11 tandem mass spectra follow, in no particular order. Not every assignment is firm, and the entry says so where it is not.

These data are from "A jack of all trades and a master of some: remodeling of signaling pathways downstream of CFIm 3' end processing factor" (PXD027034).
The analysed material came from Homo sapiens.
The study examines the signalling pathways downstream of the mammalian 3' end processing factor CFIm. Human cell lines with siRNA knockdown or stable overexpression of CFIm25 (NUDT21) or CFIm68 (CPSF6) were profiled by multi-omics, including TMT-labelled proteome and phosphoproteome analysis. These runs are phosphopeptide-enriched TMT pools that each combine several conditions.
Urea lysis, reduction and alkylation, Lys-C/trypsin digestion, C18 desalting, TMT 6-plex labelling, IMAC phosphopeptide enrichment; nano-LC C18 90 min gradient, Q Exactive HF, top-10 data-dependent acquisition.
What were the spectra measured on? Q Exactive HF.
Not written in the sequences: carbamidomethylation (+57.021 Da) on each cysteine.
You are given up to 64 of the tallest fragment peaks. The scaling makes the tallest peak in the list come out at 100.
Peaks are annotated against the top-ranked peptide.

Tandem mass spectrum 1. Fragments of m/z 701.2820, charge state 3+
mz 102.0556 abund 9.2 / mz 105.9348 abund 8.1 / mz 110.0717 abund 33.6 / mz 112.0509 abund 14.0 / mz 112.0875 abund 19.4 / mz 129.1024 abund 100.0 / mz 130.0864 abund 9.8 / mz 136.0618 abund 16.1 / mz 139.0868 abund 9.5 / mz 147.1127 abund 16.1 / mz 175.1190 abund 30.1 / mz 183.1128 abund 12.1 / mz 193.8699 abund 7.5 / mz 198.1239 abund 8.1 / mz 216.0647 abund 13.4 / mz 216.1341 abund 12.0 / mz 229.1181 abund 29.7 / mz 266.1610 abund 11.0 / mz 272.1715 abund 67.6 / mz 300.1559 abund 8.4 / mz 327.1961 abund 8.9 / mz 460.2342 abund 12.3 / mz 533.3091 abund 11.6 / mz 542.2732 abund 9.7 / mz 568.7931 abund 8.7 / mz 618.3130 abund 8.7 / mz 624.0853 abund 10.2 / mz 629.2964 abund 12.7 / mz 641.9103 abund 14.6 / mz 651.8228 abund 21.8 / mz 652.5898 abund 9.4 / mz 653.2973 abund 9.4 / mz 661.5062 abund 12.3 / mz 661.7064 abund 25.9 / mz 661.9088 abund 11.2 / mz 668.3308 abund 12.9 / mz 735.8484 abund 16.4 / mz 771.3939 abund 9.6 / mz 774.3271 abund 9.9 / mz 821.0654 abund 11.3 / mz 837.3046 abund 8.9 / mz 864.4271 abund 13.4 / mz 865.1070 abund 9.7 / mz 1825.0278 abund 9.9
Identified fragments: none made
Potential peptides: no reliable match

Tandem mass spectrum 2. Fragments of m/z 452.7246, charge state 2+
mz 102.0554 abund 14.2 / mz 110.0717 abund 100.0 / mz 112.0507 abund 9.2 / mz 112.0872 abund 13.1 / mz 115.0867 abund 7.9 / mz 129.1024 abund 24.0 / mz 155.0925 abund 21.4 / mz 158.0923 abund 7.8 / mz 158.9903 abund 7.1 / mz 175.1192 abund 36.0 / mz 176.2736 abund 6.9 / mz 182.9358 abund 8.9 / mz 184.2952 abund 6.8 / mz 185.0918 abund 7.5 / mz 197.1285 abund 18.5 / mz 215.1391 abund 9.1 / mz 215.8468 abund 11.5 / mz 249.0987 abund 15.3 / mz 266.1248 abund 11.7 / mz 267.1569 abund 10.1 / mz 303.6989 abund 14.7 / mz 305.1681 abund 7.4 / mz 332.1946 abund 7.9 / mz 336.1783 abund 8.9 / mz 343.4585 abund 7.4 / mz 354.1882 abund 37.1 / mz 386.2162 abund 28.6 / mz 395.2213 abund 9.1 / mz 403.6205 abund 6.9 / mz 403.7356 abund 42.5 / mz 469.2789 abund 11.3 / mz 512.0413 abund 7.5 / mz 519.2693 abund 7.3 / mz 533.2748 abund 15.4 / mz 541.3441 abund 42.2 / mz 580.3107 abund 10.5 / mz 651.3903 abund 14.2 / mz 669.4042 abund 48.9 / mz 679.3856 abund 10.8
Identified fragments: none made
Potential peptides: unknown

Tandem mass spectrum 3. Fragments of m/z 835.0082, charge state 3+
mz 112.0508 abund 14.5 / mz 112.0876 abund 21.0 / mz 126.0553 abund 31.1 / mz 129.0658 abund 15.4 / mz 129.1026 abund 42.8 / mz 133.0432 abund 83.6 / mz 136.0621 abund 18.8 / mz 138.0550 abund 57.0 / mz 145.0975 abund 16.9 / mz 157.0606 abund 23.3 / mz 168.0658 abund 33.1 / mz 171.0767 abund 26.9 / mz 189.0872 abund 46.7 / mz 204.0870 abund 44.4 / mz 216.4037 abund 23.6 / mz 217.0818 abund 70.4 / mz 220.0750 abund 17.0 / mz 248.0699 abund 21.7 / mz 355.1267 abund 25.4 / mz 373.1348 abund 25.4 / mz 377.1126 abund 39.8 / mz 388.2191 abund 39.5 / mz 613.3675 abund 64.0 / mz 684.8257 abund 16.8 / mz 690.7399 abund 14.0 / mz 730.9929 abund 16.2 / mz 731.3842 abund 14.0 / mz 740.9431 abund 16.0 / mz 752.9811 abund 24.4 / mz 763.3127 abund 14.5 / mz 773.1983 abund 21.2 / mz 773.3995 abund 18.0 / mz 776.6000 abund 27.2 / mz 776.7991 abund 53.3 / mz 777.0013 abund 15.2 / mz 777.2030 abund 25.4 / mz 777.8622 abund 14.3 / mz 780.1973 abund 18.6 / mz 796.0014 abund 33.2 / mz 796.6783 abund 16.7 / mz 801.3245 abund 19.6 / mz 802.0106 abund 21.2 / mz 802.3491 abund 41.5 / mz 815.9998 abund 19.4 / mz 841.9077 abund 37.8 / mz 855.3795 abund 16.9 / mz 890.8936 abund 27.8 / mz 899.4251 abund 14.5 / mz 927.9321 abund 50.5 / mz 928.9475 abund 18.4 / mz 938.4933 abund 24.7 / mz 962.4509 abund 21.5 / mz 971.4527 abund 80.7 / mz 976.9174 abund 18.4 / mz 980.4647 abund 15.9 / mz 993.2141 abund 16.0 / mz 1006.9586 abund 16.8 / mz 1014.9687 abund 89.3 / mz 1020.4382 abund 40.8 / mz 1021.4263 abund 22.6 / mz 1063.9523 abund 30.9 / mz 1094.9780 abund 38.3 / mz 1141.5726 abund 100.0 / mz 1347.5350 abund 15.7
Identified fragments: none made
Potential peptides: none found

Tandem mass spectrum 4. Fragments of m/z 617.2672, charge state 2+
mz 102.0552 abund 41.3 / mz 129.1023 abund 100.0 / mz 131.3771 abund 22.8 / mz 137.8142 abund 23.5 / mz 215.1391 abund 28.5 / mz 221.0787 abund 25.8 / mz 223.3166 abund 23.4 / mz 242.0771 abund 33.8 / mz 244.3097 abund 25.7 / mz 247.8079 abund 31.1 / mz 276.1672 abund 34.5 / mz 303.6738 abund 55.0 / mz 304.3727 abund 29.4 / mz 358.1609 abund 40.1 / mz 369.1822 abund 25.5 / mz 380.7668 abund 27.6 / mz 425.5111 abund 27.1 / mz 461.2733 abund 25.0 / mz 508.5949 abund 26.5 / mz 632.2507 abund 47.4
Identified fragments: none made
Potential peptides: unknown

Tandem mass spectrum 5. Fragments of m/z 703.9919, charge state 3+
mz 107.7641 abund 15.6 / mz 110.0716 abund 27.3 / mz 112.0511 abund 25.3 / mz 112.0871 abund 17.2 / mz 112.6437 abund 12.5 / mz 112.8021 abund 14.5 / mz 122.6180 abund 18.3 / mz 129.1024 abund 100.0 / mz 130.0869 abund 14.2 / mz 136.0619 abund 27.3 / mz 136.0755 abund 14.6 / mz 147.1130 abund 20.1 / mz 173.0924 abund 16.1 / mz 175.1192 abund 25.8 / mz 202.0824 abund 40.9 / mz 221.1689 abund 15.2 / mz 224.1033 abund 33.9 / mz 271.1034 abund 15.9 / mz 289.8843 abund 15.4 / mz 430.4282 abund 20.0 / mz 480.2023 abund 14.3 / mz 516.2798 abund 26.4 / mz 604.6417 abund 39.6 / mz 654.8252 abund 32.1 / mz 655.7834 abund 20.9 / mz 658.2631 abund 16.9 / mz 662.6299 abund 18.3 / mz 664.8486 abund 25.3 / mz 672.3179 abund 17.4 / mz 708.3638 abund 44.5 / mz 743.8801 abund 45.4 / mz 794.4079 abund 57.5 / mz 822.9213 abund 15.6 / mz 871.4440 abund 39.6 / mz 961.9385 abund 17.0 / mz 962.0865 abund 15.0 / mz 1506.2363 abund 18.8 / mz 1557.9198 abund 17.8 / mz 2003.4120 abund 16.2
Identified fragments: none made
Potential peptides: unassigned

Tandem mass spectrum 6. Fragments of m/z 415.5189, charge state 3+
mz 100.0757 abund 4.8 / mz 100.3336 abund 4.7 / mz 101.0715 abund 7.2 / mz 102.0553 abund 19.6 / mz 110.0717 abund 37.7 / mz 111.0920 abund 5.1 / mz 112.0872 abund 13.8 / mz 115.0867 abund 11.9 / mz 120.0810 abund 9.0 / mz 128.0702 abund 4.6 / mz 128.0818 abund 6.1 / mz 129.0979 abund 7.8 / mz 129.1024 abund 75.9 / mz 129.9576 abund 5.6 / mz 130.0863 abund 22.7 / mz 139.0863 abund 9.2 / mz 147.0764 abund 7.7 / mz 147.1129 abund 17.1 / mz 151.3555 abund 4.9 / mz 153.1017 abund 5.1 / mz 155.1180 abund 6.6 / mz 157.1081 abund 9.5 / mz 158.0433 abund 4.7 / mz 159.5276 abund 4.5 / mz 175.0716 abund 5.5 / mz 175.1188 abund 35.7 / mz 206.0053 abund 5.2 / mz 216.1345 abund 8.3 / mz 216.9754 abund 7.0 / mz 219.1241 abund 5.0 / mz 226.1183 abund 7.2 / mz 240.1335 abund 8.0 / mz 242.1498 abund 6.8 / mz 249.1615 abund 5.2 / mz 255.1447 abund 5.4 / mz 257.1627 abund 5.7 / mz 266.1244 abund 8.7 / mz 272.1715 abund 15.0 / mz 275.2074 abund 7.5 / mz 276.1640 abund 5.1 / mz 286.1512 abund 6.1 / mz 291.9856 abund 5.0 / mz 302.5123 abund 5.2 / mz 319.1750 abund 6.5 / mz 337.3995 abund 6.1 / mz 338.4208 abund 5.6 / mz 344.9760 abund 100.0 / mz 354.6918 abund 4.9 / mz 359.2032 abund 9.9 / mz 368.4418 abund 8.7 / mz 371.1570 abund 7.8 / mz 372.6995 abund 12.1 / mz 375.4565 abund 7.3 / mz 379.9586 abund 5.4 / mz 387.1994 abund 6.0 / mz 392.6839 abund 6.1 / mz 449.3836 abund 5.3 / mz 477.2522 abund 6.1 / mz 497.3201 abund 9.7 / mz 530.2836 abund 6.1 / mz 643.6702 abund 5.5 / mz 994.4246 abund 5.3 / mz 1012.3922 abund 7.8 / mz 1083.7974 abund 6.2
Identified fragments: none made
Potential peptides: unassigned

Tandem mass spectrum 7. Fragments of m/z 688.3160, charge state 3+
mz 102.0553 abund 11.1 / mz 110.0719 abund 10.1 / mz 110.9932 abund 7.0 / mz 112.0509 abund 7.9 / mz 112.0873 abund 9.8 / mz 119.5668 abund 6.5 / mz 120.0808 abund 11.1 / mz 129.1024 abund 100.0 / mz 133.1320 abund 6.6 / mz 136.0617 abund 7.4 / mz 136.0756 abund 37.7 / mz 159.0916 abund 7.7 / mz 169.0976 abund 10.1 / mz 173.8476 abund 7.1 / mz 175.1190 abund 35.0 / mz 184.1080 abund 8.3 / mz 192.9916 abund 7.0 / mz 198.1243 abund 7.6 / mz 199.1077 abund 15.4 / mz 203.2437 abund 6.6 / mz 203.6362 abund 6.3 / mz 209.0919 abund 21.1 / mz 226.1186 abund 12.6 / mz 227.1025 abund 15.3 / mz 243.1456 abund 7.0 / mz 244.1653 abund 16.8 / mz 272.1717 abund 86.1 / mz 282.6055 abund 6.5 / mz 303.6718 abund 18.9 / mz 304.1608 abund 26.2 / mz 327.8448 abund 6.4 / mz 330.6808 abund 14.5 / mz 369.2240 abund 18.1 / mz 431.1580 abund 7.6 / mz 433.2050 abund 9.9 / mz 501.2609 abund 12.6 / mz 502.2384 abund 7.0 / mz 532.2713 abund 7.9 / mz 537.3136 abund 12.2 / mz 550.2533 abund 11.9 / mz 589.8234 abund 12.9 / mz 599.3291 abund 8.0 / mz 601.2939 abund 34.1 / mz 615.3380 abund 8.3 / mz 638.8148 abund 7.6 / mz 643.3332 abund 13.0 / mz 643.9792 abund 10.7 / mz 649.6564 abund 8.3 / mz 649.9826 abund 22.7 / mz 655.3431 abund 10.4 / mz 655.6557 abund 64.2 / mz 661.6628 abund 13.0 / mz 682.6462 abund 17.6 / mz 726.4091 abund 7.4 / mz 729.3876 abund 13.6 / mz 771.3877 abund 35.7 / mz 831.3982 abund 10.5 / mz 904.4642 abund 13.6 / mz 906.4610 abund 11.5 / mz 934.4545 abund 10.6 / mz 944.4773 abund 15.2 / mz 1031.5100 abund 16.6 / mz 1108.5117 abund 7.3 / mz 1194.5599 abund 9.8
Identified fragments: none made
Potential peptides: not identified

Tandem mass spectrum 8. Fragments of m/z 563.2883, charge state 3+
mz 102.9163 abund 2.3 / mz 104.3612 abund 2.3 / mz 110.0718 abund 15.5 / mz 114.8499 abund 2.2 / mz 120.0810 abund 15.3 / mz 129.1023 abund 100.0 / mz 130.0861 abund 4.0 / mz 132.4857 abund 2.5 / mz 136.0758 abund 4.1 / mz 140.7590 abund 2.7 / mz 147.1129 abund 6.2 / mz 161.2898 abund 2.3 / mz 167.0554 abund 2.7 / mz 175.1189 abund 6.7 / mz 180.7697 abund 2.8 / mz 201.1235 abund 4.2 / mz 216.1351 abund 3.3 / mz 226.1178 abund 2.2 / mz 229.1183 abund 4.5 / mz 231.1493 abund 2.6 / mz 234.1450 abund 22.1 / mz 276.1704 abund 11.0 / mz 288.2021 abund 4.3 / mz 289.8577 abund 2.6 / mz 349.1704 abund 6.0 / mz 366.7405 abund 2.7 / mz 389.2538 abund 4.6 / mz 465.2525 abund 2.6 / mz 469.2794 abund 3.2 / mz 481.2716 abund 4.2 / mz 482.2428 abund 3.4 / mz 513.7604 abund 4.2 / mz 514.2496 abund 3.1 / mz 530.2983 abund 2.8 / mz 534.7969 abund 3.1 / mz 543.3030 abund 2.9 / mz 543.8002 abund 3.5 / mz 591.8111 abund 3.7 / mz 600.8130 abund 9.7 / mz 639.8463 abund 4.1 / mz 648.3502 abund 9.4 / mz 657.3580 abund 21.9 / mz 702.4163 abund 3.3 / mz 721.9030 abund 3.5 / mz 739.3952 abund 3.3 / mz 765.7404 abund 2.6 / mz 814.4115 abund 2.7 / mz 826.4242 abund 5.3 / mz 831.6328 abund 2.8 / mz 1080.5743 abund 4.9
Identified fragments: none made
Potential peptides: unknown

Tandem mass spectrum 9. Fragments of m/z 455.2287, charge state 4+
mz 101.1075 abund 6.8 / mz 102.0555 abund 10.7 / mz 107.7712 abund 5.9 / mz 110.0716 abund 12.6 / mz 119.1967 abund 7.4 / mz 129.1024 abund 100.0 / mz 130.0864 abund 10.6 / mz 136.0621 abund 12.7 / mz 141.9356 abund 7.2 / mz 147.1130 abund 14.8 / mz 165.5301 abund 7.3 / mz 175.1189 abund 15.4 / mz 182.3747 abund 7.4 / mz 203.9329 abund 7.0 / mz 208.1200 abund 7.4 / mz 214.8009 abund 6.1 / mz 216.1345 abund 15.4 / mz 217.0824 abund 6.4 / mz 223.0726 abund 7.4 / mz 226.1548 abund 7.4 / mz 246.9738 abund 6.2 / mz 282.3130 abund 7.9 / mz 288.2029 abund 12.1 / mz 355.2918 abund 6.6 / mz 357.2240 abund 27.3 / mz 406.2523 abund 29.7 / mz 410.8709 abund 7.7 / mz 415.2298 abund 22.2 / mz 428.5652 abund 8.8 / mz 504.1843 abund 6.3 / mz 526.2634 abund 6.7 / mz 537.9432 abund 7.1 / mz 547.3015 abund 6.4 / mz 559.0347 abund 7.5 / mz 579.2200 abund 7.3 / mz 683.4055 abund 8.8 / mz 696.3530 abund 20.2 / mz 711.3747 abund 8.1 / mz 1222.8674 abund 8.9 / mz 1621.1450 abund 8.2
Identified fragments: none made
Potential peptides: none found

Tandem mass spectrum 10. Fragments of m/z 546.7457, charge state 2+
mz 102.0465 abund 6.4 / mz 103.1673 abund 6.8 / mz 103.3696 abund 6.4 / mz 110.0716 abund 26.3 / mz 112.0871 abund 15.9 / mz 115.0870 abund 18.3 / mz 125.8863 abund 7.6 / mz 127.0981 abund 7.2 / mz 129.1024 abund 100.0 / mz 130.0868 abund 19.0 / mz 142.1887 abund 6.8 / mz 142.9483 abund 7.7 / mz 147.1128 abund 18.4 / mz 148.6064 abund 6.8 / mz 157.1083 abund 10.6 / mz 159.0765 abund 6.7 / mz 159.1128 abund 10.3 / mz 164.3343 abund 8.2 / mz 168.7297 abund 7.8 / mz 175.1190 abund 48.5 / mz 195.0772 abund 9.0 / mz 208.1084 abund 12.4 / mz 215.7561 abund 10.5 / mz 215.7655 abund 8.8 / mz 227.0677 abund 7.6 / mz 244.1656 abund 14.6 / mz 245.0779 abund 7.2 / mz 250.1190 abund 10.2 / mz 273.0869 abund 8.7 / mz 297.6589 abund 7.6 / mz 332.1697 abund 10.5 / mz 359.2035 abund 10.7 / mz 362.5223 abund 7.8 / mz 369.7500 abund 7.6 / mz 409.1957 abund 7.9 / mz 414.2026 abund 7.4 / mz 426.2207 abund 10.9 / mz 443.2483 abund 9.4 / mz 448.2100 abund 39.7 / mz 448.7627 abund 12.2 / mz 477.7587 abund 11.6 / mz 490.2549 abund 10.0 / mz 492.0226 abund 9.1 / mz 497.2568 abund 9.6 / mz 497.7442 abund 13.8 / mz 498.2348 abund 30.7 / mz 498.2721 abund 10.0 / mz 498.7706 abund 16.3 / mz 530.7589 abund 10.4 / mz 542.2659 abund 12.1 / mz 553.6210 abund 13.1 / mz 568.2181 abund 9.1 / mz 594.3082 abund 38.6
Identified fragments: none made
Potential peptides: no reliable match

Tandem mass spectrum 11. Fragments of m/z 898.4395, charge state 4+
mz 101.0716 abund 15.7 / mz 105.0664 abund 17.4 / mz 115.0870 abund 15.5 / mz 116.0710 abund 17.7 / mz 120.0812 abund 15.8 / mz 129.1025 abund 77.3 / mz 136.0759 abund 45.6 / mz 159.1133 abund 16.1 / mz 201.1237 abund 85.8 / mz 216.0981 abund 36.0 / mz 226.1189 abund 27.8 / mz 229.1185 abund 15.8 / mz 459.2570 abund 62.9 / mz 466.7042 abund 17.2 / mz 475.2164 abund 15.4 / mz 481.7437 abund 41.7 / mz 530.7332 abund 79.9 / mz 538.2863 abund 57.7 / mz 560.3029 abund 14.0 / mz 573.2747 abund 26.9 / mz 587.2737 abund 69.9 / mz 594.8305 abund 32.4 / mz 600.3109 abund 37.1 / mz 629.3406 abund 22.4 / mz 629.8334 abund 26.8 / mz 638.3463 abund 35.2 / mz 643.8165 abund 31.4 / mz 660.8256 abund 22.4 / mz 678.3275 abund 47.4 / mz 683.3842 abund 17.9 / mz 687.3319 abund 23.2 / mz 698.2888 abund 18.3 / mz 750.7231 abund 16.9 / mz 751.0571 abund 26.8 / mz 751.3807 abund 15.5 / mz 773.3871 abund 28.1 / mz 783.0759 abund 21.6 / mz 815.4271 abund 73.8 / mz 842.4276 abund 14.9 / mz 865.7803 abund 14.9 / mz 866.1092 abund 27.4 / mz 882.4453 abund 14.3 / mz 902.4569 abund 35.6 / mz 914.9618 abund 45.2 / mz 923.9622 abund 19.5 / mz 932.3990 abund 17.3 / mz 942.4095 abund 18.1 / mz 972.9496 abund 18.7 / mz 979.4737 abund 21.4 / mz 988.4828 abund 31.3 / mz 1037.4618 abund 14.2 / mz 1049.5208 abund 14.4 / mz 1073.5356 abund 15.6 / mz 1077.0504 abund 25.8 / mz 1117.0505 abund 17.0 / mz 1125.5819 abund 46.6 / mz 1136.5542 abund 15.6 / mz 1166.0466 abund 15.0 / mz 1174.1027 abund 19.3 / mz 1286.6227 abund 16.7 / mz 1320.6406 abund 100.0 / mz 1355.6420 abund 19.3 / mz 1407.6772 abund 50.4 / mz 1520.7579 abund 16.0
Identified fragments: none made
Potential peptides: no peptide assigned